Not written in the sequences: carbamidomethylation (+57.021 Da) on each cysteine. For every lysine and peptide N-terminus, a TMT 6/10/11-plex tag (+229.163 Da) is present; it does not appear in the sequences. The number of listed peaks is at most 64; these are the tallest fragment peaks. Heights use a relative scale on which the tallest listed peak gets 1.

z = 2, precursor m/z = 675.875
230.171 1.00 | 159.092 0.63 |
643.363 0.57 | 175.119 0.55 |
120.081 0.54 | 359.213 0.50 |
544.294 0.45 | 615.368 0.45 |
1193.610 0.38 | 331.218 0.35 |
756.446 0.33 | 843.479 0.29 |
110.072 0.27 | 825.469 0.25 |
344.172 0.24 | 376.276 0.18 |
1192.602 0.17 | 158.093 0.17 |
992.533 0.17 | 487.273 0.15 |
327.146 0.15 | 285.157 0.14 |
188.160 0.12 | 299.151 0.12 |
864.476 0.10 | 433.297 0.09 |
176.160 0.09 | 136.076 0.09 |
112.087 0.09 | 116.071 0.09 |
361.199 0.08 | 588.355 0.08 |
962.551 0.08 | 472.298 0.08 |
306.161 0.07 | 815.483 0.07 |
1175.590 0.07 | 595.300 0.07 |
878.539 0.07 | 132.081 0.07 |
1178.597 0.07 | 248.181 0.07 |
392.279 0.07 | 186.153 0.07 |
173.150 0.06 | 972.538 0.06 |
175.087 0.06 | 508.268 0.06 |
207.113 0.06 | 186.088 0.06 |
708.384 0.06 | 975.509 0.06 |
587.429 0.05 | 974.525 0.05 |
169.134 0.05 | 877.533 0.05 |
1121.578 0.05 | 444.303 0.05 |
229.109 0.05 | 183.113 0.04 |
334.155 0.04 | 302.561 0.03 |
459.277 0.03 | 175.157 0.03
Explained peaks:
  175.12 y1
  361.20 y2
  508.27 y3
  595.30 y4
  708.38 y5
  864.48 y7
  992.53 y8
  359.21 b1
  487.27 b2
  544.29 b3
  643.36 b4
  756.45 b5
  843.48 b6
  158.09 y1-NH3
  344.17 y2-NH3
  974.53 y8-H2O
  975.51 y8-NH3
  825.47 b6-H2O
  972.54 b7-H2O
  331.22 a1
  459.28 a2
  615.37 a4
  815.48 a6
  186.09 internal-QG
  285.16 internal-QGV
  306.16 internal-FW-CO
  334.16 internal-FW
  112.09 imm. R-NH3
  120.08 imm. F
  159.09 imm. W
  230.17 tag ion
Putative peptide: EQGVLSFWR (prob. 0.99)
Mods: only the fixed ones | Explained intensity: 72% | Organism: Mus musculus | Measured neutral mass: 1349.735 Da | Residues whose order the peaks leave open: none

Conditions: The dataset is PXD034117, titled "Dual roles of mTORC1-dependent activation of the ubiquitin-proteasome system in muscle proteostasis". The sample comes from Mus musculus. The sample: material: skeletal muscle. Cleavage enzyme: trypsin. The mass spectrometer used for acquisition was Q Exactive HF.